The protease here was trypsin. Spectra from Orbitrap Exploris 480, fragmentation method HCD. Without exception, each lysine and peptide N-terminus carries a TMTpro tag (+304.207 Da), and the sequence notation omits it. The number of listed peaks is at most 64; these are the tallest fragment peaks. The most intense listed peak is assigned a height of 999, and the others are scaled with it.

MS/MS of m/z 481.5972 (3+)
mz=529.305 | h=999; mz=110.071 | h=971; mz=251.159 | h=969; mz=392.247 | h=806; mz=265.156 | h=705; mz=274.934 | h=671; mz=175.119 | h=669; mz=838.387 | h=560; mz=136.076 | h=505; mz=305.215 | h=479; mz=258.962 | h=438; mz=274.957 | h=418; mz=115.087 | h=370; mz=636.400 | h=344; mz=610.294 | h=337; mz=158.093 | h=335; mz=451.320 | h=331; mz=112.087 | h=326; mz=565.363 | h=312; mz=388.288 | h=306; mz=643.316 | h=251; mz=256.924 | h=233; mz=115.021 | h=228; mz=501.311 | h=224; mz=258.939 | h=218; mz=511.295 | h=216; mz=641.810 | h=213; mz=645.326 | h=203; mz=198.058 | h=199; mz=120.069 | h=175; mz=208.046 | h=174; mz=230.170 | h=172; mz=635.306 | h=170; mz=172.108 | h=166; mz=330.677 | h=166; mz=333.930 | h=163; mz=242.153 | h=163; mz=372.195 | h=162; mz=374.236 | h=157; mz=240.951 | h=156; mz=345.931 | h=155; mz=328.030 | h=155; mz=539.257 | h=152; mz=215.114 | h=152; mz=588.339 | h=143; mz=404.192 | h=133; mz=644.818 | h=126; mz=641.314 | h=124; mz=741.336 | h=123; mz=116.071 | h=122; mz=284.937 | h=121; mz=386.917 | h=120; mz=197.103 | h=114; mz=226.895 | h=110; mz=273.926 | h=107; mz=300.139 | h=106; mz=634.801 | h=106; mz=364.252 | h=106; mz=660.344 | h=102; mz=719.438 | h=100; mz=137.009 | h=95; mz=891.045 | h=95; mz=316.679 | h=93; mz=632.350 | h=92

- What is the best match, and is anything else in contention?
  SHMM(+15.99)ANK
Reliability: 99%

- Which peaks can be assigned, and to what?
  imm H	110.07
b2++	265.16
cleaved tag	305.22
b3++	330.68
a1+	364.25
b1+	392.25
b4++	404.19
y1+	451.32
a2+	501.31
b2-H2O+	511.30
b2+	529.31
y2+	565.36
a3+	632.35
y3+	636.40
b3+	660.34
y4-CH4SO+	719.44